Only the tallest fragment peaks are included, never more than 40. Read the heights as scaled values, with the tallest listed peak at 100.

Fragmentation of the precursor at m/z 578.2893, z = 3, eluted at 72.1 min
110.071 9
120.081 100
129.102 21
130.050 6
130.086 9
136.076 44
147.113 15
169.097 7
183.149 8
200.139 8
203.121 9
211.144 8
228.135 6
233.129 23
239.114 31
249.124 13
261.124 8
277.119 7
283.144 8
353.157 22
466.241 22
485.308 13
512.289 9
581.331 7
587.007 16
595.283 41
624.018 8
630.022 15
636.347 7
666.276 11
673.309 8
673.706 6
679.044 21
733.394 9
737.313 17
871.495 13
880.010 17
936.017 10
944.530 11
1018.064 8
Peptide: MVAPIIEELADEM[Oxidation]AGK
Match probability: 90%
Chemical formula: C74H125N17O26S2; Error: +2.2 ppm; Measured neutral mass: 1731.846 Da; Order not shown by the fragments: M1-I5, I6-L9, D11-G15
Fragment ions: 129.102 [y1-H2O], 130.086 [y1-NH3], 147.113 [y1], 203.121 [a2], 512.289 [b5], 666.276 [y6], 737.313 [y7]

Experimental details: Peptides were produced with trypsin as the protease. Fragmentation: HCD; instrument: Orbitrap Exploris 480.